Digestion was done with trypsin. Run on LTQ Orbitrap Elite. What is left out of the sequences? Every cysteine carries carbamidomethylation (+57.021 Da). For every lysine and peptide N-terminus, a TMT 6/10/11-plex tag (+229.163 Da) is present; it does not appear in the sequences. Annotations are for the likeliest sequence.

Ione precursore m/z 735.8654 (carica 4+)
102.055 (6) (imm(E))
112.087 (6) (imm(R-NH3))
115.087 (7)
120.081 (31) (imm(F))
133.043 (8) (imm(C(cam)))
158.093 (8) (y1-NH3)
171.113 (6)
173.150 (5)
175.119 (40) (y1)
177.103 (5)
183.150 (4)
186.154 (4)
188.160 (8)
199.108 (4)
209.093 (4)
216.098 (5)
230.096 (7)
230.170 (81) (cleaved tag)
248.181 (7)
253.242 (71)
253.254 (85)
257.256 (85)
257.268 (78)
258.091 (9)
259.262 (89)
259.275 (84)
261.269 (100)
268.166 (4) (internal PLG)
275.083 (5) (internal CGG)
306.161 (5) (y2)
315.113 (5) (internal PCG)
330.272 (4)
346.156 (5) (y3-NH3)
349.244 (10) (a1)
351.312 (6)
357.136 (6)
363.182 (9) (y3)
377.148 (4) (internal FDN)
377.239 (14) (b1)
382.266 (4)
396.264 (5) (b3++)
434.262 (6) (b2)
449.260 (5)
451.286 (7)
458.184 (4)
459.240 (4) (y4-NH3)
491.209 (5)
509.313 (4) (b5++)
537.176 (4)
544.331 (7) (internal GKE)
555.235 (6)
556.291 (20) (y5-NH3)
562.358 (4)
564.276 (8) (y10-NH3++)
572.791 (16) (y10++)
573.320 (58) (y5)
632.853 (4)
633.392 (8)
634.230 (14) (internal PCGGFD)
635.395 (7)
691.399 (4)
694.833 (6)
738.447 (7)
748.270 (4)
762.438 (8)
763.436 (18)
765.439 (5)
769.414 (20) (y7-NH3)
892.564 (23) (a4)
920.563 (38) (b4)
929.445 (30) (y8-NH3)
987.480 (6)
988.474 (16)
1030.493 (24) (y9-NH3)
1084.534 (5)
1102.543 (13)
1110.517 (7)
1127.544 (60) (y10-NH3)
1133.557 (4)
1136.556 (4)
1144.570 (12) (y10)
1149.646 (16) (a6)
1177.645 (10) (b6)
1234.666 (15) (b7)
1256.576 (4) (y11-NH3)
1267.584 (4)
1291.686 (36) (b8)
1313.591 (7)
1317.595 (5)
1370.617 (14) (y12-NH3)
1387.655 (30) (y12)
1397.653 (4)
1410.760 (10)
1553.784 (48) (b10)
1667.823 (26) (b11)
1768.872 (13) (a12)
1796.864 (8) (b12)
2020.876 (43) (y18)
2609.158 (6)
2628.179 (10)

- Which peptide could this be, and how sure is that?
  FGKEPCGGFDNEPTCGRPLGMR
Match probability: 99%
Other possibilities: nothing close